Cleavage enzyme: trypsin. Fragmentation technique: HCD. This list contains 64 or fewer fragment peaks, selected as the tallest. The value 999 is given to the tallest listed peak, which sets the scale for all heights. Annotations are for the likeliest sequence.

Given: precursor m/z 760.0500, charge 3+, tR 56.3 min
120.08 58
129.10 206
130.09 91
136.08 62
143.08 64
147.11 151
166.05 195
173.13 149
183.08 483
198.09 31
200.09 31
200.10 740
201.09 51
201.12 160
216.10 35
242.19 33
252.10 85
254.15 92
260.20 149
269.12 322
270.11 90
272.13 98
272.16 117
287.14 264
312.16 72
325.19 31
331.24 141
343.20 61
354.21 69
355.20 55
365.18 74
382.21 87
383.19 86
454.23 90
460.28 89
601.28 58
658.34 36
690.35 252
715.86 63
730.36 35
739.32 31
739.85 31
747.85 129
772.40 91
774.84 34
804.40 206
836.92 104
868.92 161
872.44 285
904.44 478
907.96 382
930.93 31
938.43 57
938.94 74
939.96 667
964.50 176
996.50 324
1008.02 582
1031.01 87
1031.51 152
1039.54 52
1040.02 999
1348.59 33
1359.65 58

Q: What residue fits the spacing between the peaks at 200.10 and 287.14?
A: The gap equals 87.04 and corresponds to serine (S), which has a residue mass of 87.03.

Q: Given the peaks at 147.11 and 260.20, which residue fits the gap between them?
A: Observed 113.09, residue mass 113.08, matched to leucine or isoleucine (L/I).

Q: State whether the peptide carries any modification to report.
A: Yes. Modification(s): oxidation on M17.

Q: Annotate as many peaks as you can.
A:
- 129.10: y1-H2O
- 130.09: y1-NH3
- 143.08: internal-AA
- 147.11: y1
- 173.13: internal-SL-CO
- 183.08: b2-NH3
- 198.09: internal-QS-H2O
- 200.10: b2
- 201.09: internal-AE
- 201.12: internal-SL
- 216.10: internal-QS
- 242.19: y2-H2O
- 254.15: internal-SLA-H2O
- 260.20: y2
- 269.12: b3-H2O
- 270.11: b3-NH3
- 272.13: internal-AAE
- 272.16: internal-SLA
- 287.14: b3
- 331.24: y3
- 343.20: internal-SLAA
- 382.21: b4-H2O
- 383.19: b4-NH3
- 454.23: b5-NH3
- 460.28: y4
- 690.35: y12²⁺
- 715.86: y13-CH4SO²⁺
- 747.85: y13²⁺
- 772.40: y14-CH4SO²⁺
- 804.40: y14²⁺
- 836.92: y15-CH4SO²⁺
- 868.92: y15²⁺
- 872.44: y16-CH4SO²⁺
- 904.44: y16²⁺
- 907.96: y17-CH4SO²⁺
- 939.96: y17²⁺
- 964.50: y18-CH4SO²⁺
- 996.50: y18²⁺
- 1008.02: y19-CH4SO²⁺
- 1031.01: y19-H2O²⁺
- 1031.51: y19-NH3²⁺
- 1040.02: y19²⁺

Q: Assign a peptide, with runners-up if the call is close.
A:
  AQSLAAEIDTASRDELM(+15.99)EALK (0.99)